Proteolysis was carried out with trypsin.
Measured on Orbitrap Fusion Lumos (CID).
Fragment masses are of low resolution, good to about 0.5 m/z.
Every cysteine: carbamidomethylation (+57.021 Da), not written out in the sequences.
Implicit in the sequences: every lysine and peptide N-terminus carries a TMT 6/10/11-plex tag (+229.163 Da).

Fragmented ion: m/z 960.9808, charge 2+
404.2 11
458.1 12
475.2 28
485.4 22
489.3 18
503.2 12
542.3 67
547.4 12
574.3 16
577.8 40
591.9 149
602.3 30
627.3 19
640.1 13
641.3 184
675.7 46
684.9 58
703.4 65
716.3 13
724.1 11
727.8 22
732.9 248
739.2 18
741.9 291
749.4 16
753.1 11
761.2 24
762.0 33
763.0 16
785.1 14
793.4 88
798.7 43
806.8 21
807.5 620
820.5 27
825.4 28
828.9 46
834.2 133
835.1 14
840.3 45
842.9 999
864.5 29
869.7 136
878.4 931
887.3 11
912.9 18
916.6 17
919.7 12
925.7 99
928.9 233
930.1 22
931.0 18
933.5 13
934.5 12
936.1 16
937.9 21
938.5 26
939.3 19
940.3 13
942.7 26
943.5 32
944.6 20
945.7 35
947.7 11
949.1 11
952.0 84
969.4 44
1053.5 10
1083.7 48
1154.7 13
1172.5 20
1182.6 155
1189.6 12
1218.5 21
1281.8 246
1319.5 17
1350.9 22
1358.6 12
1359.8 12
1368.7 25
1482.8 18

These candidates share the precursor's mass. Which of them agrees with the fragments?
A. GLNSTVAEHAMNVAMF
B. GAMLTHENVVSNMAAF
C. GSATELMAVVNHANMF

(B)
b and y ion matches: 3 for A, 23 for B and 6 for C.

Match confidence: 0.99
Peak identities: b9++ 591.9, b4+ 602.3, b10++ 641.3, b5+ 703.4, b12-H2O++ 732.9, b12++ 741.9, b13++ 807.5, y8-H2O+ 820.5, b14-H2O++ 834.2, b6+ 840.3, b14++ 842.9, b15-H2O++ 869.7, b15++ 878.4, precursor-H2O++ 952.0, b7+ 969.4, b8+ 1083.7, b9+ 1182.6, y11+ 1218.5, b10+ 1281.8, b11-H2O+ 1350.9, b11+ 1368.7